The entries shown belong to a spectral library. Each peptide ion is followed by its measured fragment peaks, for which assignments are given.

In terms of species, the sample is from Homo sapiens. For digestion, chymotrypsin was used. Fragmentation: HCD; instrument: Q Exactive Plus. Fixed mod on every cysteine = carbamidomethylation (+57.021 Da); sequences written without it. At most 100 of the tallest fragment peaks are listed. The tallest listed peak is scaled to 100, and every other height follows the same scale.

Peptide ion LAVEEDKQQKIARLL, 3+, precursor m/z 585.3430
(1041.53) 5
(969.62) 15 y8
(859.42) 6
(841.56) 13 y7
(820.97) 52 y14 2+
(812.45) 5 y14-NH3 2+
(810.24) 4
(799.91) 6
(786.44) 8
(785.45) 96 y13 2+
(784.42) 6
(777.42) 5
(776.93) 12 y13-NH3 2+
(776.43) 5
(775.92) 4
(767.42) 4
(744.40) 11
(741.40) 4
(739.40) 6
(736.91) 6
(735.92) 88 y12 2+
(735.39) 6
(727.90) 5
(727.41) 26 y12-NH3 2+
(726.91) 24 y12-H2O 2+
(719.90) 4
(718.40) 5
(713.50) 16 y6
(708.87) 4
(704.38) 5
(703.73) 4
(699.87) 5
(687.38) 4
(683.87) 7
(680.86) 7
(680.61) 4
(671.39) 38 y11 2+
(670.36) 6
(663.36) 6
(662.39) 14 y11-H2O 2+
(655.35) 8
(652.34) 4
(606.88) 24 y10 2+
(590.33) 5
(579.65) 5
(555.97) 5
(549.36) 25 y9 2+
(548.30) 4
(547.79) 4
(547.65) 20 y14 3+
(540.31) 6
(523.97) 27 y13 3+
(485.27) 7
(484.94) 7
(476.80) 5 y8-NH3 2+
(476.31) 6
(472.32) 21 y4
(401.29) 7 y3
(392.21) 6
(344.19) 7
(339.20) 5
(318.18) 8
(311.21) 8
(284.20) 6 b3
(263.14) 15
(249.16) 4
(244.13) 5 int DK
(240.13) 5
(239.17) 7
(230.11) 4
(229.12) 14 int VE
(226.12) 4
(222.01) 7
(215.14) 5
(210.02) 21
(205.10) 15
(201.12) 18 int VE-CO
(199.18) 5
(197.13) 4
(188.07) 19
(187.14) 9
(186.12) 9
(185.13) 83 b2
(185.09) 5
(182.08) 6
(178.05) 10
(173.13) 22
(171.11) 9 int AV
(166.09) 8
(159.09) 5
(157.13) 100 a2
(156.08) 8
(145.10) 4
(143.12) 16 int AV-CO
(136.08) 19
(129.10) 68
(120.08) 23
(110.07) 19
(102.06) 5 imm(E)
(101.07) 8 imm(Q)
Conf.: very strong

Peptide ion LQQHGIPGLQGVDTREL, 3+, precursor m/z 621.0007
(1055.52) 10
(965.47) 10
(945.52) 8
(944.53) 30 b9
(917.46) 23 y8
(916.53) 7 a9
(900.43) 28 y8-NH3
(895.50) 42
(867.49) 13
(836.44) 8
(831.45) 38 b8
(805.45) 39
(796.43) 49
(789.41) 100 y7
(787.42) 7
(778.39) 9
(768.43) 6
(756.39) 8
(754.90) 7
(745.43) 7
(734.39) 10
(733.38) 9
(732.39) 15 y6
(731.41) 9
(725.40) 14
(709.39) 10
(708.39) 7
(698.37) 9
(677.37) 74 b6
(649.38) 17 a6
(633.32) 61 y5
(629.34) 6
(624.37) 13
(612.35) 7
(610.32) 7
(606.83) 6
(606.36) 13
(603.36) 7
(595.31) 11
(592.82) 18 y11 2+
(582.30) 7
(576.83) 10
(565.31) 10 b11 2+
(564.29) 23 b5
(520.29) 9
(518.29) 68 y4
(514.28) 7
(511.29) 19
(508.77) 6
(483.24) 10
(480.25) 6
(473.27) 6
(458.77) 14
(450.23) 22 y8-H2O 2+
(436.23) 6 int QHGI
(416.23) 25 b8 2+
(414.23) 12
(403.22) 13
(396.22) 24 int PGLQ
(383.19) 7
(357.21) 10
(343.20) 7
(325.19) 9
(308.17) 6 int HGI
(285.19) 12
(279.13) 8
(276.13) 6
(268.16) 18 int GIP
(258.14) 10
(242.15) 14 b2
(240.17) 8
(240.13) 10
(229.15) 6
(226.12) 9
(210.02) 10
(205.10) 7
(201.12) 7
(199.18) 7
(188.07) 7
(187.11) 10
(183.15) 14
(182.08) 27
(173.13) 9
(172.11) 8
(171.11) 10
(166.09) 22
(165.05) 11
(159.11) 18
(157.10) 9
(155.08) 14
(143.12) 7
(136.08) 29
(133.04) 48
(132.10) 10 y1
(129.10) 95
(120.08) 59
(115.09) 6
(110.07) 24 imm(H)
(102.05) 8 imm(E)
(101.07) 33 imm(Q)
Conf.: very strong